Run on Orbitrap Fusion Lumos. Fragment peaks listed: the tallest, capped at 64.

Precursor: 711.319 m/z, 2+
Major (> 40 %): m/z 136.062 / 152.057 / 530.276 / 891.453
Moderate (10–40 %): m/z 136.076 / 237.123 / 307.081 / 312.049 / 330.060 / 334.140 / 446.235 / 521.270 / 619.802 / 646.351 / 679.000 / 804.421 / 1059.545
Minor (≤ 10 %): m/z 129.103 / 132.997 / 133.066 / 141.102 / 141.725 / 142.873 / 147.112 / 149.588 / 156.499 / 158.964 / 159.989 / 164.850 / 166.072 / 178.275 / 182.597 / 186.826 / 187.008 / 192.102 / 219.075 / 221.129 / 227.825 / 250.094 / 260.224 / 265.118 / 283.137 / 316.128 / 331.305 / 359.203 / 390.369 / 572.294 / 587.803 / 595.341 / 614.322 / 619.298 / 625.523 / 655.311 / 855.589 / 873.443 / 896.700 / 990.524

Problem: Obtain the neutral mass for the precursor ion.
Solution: 1420.623 Da, obtained as 2 × (m/z − 1.00728).

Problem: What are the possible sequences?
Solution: YTS(ph)VSGTSLSSPR
Match confidence: very high, 98%
Alternatives: none found

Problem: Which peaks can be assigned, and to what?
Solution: [(359.203, "y3"), (446.235, "y4"), (646.351, "y6"), (804.421, "y8"), (891.453, "y9"), (990.524, "y10"), (265.118, "b2"), (873.443, "y9-H2O"), (1059.545, "y11-H3PO4"), (530.276, "y11-H3PO4^2"), (334.140, "b3-H3PO4"), (237.123, "a2"), (136.076, "immonium Y")]

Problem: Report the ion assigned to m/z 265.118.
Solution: For m/z 265.118, the assignment is b2: the first 2 residues (YT), charge 1+.